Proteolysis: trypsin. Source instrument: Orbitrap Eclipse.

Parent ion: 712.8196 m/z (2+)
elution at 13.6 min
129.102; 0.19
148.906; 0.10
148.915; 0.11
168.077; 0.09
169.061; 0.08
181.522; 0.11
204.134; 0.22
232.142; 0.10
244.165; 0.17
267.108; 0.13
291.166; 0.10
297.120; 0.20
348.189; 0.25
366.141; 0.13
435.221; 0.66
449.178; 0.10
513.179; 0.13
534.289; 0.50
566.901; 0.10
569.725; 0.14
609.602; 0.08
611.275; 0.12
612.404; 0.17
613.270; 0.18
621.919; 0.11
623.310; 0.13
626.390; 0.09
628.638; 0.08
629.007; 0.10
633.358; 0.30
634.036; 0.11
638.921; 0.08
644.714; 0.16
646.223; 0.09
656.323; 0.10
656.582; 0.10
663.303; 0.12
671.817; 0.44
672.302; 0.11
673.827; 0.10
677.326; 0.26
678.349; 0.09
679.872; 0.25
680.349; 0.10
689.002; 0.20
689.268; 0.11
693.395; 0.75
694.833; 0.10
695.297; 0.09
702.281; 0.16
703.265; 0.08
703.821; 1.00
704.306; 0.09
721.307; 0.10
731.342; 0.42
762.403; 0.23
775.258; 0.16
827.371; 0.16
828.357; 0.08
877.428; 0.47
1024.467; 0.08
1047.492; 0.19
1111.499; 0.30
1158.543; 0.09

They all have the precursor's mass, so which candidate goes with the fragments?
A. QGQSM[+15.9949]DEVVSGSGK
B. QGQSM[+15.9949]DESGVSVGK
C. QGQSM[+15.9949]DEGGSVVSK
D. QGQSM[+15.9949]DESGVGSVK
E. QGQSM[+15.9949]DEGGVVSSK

A fits best. Counting the matched b and y ions gives 10 for A, 6 for B, 5 for C, 5 for D and 5 for E.

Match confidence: very strong
Peak labels:
703.821,p-H2O++
435.221,y5
534.289,y6
877.428,y9
633.358,y7
1111.499,y11
348.189,y4
762.403,y8
204.134,y2
297.120,b3-NH3
1047.492,y11-CH4SO
129.102,y1-H2O
775.258,b7-NH3
611.275,y12-H2O++
291.166,y3
704.306,p-NH3++
646.223,b6-NH3
168.077,b2-H2O
1024.467,y10
169.061,b2-NH3